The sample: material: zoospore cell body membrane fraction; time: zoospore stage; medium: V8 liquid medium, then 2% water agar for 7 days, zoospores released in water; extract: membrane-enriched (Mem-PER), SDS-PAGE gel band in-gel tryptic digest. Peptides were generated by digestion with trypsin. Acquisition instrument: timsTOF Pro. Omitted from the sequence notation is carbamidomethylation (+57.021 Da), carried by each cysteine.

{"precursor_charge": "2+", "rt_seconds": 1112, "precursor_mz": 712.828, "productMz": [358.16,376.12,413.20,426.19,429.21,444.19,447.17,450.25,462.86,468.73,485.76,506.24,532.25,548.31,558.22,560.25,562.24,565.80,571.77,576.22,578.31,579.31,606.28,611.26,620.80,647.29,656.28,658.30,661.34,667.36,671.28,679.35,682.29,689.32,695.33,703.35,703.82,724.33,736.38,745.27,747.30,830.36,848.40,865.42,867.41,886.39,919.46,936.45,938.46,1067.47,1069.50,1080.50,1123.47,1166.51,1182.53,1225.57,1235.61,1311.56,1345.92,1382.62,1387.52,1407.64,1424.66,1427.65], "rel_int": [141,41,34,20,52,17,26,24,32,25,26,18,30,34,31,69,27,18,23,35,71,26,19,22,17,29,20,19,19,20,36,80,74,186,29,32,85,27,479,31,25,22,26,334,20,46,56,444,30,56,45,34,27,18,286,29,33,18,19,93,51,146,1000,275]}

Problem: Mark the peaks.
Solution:
- 450.25: y3+
- 578.31: y4+
- 679.35: y5+
- 736.38: y6+
- 865.42: y7+
- 936.45: y8+
- 468.73: y8++
- 1067.47: y9+
- 1182.53: y10+
- 1311.56: y11+
- 656.28: y11++
- 358.16: b3+
- 560.25: b5+
- 661.34: y5-H2O+
- 848.40: y7-NH3+
- 647.29: y11-H2O++
- 671.28: b6-H2O+
- 532.25: a5+
- 703.82: prec-H2O++
- 376.12: int EDM

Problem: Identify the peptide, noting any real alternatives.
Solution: LEDMAEGTQFQR 99%

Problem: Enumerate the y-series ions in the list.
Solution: y3, y4, y5, y6, y7, y8, y9, y10 and y11.

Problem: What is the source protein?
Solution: 2-oxoglutarate dehydrogenase, mitochondrial (L914_16211, W2MLJ0), residues 895 to 906; the same sequence is also encoded elsewhere (other genes: 1).